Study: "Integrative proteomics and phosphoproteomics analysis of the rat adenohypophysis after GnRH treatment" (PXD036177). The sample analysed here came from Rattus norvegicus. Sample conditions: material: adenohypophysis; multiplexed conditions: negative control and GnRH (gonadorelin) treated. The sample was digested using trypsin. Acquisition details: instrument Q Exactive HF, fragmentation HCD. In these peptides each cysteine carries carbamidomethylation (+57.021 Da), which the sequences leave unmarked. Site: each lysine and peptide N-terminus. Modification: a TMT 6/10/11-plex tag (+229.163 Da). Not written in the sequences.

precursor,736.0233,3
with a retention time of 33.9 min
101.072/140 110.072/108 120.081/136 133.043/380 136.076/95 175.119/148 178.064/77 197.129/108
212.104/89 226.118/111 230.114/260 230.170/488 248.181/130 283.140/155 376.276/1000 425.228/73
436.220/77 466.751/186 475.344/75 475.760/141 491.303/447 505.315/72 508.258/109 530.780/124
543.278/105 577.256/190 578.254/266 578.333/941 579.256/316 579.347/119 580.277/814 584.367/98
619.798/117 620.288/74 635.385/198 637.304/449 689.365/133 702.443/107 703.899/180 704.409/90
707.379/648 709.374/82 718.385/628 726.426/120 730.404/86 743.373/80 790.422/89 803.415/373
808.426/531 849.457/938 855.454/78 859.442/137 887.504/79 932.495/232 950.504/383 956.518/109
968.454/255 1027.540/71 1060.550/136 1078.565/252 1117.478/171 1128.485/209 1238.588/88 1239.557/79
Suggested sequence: YN(+0.98)EVLTQCCTESDK
ID confidence: 0.98
Precursor error: +6.6 ppm | Bonds covered: 11 of 13 | From protein: Albumin (Alb, P02770) | Location: 185-198 | Organism: Rattus norvegicus | Neutral mass: 2205.048 Da
Identified fragments: 101.072 [immonium Q], 133.043 [immonium C(cam)], 136.076 [immonium Y], 212.104 [internal TQ-H2O], 230.114 [internal TQ], 230.170 [tag ion], 376.276 [y1], 491.303 [y2], 508.258 [b2], 578.333 [y3], 637.304 [b3], 689.365 [y4-H2O], 707.379 [y4], 790.422 [y5-H2O], 808.426 [y5], 849.457 [b5], 932.495 [b6-H2O], 950.504 [b6], 968.454 [y6], 1060.550 [b7-H2O], 1078.565 [b7], 1128.485 [y7], 1238.588 [b8]